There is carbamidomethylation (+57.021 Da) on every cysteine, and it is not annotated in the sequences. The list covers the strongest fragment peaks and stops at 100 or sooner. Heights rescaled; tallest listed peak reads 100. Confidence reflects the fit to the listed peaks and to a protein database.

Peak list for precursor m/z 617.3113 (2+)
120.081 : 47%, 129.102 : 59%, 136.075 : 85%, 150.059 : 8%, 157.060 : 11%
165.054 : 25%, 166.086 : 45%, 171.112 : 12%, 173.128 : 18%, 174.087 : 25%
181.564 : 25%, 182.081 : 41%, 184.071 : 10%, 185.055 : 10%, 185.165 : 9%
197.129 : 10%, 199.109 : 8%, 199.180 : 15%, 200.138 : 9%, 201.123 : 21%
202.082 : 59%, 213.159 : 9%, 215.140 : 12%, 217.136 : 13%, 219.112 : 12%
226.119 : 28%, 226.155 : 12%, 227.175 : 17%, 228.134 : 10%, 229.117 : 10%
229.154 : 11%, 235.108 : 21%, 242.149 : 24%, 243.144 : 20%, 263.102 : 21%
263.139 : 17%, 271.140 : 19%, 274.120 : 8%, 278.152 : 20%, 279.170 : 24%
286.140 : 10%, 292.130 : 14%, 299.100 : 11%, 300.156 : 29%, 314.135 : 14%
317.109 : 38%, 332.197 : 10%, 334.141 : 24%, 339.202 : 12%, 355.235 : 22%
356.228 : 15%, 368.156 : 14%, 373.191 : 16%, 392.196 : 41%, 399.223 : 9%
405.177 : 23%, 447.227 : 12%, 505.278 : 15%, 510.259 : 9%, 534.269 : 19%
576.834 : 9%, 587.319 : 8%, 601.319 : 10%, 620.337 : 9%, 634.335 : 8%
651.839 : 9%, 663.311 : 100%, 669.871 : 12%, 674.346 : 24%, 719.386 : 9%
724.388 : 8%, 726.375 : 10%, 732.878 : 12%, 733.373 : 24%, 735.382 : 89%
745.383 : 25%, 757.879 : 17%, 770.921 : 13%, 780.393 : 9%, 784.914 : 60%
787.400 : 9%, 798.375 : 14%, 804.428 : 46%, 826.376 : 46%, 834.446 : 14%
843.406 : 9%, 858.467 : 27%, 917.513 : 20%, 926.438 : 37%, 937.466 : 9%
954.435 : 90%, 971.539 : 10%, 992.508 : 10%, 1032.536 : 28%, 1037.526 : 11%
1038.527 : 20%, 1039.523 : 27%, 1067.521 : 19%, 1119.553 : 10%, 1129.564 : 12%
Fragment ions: 150.059 y1 +M, 278.152 y2 +K, 392.196 y3 +N, 505.278 y4 +I, 804.428 y7 +GEL, 917.513 y8 +L, 1032.536 y9 +D, 202.082 b2 +NS, 317.109 b3 +D, 787.400 y7-NH3, 184.071 b2-H2O, 185.055 b2-NH3, 299.100 b3-H2O, 534.269 b10-NH3^2, 174.087 a2
ID: NSDLGELINKM
Reliability: 0.99
Modifications: none; Elemental formula: C51H88N14O19S; Theoretical neutral mass: 1232.6071 Da; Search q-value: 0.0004; Stretches of unproven order: N1-S2, G5-L7

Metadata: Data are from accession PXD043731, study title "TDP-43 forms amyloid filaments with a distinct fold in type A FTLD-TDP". Source organism: Homo sapiens. Cleavage enzyme: chymotrypsin. Instrument: Orbitrap Eclipse, HCD.